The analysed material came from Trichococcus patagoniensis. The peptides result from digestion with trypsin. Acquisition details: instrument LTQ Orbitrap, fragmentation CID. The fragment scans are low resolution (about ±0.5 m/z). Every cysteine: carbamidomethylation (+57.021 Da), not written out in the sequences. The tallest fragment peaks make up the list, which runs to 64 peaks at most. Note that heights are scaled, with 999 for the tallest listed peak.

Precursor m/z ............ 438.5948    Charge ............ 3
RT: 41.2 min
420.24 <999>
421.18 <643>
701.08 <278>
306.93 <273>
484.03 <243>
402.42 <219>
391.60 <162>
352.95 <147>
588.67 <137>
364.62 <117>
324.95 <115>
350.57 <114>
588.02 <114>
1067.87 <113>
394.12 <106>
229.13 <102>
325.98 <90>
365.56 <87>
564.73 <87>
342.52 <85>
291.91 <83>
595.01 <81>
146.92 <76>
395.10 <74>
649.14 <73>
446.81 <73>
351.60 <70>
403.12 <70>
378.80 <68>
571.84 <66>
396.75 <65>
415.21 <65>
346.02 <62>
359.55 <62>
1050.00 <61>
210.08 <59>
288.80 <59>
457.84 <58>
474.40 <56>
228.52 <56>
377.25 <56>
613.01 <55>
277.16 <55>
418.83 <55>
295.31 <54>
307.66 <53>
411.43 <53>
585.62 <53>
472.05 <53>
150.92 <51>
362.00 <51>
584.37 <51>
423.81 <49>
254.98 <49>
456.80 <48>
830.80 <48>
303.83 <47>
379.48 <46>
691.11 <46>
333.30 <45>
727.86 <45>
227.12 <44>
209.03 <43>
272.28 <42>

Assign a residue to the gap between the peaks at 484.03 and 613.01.
The difference is 128.98, which corresponds to glutamate (E), residue mass 129.04.

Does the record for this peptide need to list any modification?
Nope.

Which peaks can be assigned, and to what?
146.92 y1, 306.93 b6²⁺, 342.52 y6-NH3²⁺ or y6-H2O²⁺, 352.95 b4-H2O, 472.05 y8²⁺, 484.03 b5, 588.02 y5, 595.01 b6-H2O, 613.01 b6, 701.08 y6

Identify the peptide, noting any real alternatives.
VATVLELNDLVK
Assignment confidence: almost certain, 99%
Other contenders: -

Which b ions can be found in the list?
b5 and b6.